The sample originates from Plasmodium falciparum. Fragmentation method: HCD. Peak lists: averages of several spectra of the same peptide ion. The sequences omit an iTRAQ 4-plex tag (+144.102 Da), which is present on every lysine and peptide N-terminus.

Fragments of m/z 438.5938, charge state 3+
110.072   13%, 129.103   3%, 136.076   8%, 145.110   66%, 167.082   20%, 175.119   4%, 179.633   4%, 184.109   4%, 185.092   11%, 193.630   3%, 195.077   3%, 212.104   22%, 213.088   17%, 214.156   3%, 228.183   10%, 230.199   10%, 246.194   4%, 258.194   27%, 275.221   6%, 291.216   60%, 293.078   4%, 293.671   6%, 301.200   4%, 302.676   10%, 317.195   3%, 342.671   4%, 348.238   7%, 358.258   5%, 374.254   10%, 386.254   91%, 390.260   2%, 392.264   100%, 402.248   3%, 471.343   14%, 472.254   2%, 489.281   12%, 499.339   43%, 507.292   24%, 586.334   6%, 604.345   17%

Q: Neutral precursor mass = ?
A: The neutral mass is 1312.760 Da, from (m/z − 1.00728) × 3.

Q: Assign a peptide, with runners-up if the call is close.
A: IQLPNPDTK [confident]

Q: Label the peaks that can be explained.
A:
392.264,y2
386.254,b2
145.110,tag ion
291.216,y1
499.339,b3
258.194,b1
507.292,y3
212.104,int PN
604.345,y4
213.088,int PD
471.343,a3
489.281,y3-H2O
185.092,int PD-CO
302.676,y4 2+
374.254,y2-H2O
230.199,a1
586.334,y4-H2O
293.671,y4-H2O 2+
358.258,a2
184.109,int PN-CO

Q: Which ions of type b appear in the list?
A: b1, b2 and b3.

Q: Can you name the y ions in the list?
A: y1, y2, y3 and y4.

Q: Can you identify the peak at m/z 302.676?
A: m/z 302.676 corresponds to y4 2+, i.e. the last 4 residues (PDTK), charge 2+.